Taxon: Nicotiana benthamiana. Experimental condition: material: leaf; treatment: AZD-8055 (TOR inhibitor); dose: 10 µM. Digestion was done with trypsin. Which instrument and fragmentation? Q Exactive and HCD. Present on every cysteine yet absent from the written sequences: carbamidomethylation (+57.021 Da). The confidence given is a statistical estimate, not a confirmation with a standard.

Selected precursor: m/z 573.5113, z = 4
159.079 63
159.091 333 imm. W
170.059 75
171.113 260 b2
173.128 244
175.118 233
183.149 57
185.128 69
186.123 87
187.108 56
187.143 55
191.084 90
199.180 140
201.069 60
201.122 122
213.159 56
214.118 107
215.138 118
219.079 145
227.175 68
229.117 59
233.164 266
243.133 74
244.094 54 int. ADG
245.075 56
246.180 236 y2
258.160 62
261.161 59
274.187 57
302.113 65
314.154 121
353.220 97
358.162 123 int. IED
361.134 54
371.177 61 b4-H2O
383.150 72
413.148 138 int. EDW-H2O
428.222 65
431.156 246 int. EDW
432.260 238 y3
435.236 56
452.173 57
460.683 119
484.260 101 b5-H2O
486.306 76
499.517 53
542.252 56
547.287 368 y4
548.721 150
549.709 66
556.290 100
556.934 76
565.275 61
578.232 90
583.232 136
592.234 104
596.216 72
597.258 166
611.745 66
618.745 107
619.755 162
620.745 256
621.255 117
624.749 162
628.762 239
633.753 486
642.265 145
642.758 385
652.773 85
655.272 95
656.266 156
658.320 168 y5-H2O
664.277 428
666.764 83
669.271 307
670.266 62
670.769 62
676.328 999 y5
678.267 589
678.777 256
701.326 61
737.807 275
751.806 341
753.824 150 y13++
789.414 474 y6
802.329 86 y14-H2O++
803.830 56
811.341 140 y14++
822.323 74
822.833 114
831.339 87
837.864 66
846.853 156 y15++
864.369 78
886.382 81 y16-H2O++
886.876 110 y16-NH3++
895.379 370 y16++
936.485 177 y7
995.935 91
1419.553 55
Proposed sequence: GLMSLPADGSESTAFIEDWVK and a calcium ion in place of two protons (+37.947 Da), position not fixed by the fragments [highly likely]
Observed mass: 2290.016 Da